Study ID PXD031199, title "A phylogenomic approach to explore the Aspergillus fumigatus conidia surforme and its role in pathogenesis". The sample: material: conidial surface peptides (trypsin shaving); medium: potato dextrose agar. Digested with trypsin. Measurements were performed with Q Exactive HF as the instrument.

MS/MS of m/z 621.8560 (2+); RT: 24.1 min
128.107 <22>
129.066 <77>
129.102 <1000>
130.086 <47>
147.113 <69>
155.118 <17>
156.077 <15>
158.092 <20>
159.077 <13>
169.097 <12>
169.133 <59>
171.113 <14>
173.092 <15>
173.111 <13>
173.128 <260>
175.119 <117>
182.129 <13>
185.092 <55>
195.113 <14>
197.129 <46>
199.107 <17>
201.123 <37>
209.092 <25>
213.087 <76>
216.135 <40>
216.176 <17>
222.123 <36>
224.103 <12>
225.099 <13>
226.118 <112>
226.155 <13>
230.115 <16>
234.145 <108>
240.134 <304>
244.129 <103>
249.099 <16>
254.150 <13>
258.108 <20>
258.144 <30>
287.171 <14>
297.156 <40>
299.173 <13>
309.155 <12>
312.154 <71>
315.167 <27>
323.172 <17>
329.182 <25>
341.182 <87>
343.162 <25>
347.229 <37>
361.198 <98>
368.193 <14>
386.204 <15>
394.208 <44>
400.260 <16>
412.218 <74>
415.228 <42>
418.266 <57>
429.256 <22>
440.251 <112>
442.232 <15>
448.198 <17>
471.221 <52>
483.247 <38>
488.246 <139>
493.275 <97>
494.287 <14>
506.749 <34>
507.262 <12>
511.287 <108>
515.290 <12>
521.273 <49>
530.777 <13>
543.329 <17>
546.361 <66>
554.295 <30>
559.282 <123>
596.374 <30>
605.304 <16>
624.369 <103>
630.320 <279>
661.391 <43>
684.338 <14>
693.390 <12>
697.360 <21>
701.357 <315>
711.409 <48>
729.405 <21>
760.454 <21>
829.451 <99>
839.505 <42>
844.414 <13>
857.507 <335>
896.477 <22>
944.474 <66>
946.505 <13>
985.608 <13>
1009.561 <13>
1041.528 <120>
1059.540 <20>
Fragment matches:
129.066: b2
129.102: y1-H2O
130.086: y1-NH3
147.113: y1
216.135: y2-H2O
230.115: a3
234.145: y2
258.108: b3
347.229: y3
368.193: b4-H2O
386.204: b4
400.260: y4-H2O
418.266: y4
429.256: y8++
483.247: b5
546.361: y5
661.391: y6
697.360: b7
760.454: y7
839.505: y8-H2O
857.507: y8
896.477: b9
985.608: y9
1009.561: b10
Peptide call: GAEKPVDKALSK
Posterior probability: 99%
Modified residues: none
Elemental formula: C54H95N15O18
Calculated monoisotopic mass: 1241.6980 Da
Error: -0.4 ppm
Matched intensity: 34%
Bond coverage: 10 of 11
Observed mass: 1241.697 Da
Residues the ladder does not order: G1-A2